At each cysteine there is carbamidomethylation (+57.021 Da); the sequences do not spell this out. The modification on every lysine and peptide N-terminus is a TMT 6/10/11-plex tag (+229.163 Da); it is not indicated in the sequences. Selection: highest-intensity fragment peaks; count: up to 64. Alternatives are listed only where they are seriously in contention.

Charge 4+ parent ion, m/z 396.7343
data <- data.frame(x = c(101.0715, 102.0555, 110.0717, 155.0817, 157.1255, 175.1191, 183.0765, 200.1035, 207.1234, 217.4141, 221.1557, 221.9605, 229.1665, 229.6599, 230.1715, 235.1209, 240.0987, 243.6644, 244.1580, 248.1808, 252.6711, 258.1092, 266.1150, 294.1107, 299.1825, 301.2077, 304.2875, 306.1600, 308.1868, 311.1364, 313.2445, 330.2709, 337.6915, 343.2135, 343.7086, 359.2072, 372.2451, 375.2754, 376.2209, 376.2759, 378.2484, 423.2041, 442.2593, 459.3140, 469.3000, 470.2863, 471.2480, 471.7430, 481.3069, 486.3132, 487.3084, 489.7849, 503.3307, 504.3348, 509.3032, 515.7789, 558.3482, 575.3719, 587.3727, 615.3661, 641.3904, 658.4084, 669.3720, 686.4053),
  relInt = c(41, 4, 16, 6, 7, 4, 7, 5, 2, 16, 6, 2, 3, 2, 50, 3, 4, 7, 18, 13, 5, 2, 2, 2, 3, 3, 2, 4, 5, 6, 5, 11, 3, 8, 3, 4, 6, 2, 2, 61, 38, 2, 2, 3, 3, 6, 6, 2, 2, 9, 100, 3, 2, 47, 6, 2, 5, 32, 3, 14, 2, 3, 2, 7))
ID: AAHPHSLHQK - 0.99
Monoisotopic mass: 1582.9098 Da | Precursor error: -1.1 ppm | Share of listed intensity explained: 56% | Precursor neutral mass: 1582.908 Da | Stretches of unproven order: H5-L7
Annotation:
376.28 y1
504.33 y2
252.67 y2++
641.39 y3
489.78 y6++
301.21 b1
372.25 b2
509.30 b3
487.31 y2-NH3
244.16 y2-NH3++
481.31 a3
207.12 HP-CO internal
235.12 HP internal
101.07 imm(Q)
110.07 imm(H)
230.17 cleaved tag

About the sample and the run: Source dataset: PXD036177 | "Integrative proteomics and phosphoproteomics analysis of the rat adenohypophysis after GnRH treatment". Sampled organism(s): Rattus norvegicus. Conditions of this sample: material: adenohypophysis; multiplexed conditions: negative control and GnRH (gonadorelin) treated. Protease used: trypsin. These are HCD spectra acquired on Q Exactive HF.